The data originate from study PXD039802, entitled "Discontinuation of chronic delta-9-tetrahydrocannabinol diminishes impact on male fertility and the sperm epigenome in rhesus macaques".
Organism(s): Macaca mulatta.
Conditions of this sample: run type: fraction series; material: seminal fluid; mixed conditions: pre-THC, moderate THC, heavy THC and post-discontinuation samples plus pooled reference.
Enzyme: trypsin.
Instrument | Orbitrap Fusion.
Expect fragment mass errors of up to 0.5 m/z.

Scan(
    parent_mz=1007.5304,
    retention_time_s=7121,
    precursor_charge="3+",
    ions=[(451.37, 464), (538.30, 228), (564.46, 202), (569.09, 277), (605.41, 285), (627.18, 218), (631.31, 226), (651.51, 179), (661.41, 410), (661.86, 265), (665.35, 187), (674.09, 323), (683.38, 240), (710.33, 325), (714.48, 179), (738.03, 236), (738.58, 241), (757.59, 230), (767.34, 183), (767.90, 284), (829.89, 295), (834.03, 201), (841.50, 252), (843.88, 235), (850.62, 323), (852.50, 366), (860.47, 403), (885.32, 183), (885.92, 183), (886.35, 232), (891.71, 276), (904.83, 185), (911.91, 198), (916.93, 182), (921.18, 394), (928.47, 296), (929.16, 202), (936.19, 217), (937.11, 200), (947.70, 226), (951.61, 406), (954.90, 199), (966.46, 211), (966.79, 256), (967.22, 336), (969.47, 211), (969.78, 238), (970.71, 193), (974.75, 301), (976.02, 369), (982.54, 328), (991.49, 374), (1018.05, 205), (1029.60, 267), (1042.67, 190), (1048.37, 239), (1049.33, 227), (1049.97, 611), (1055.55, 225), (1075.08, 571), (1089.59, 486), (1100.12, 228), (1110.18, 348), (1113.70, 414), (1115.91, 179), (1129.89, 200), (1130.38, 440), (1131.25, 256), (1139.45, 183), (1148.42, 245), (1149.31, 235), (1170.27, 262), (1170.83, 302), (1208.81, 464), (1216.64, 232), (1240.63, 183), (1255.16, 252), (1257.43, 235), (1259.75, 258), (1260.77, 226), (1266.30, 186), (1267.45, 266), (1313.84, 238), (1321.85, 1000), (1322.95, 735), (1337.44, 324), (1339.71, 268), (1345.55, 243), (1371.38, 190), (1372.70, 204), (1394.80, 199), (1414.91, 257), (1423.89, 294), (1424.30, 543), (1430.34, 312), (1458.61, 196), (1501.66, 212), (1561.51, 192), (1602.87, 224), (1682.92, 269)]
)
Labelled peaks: 860.47 (y7), 1501.66 (y12), 1602.87 (y13 +T), 850.62 (y14^2 +P), 852.50 (b5), 951.61 (b6 +V), 1208.81 (b8 +EQ), 1321.85 (b9 +I), 1682.92 (b12 +PTY), 891.71 (b13^2 +V), 1423.89 (b22^2), 1414.91 (b22-H2O^2), 1322.95 (b9 13C)
Match: [+304.2071]-GTLYIVEQIPTYVEYSEQTDVLR
Certainty: confident
Modified residues: a TMTpro tag on the N-terminus; Chemical formula: C131[13C]7H215N29[15N]2O44; Theoretical neutral mass: 3019.5715 Da; Matched intensity: 19%; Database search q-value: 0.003; Neutral mass: 3019.569 Da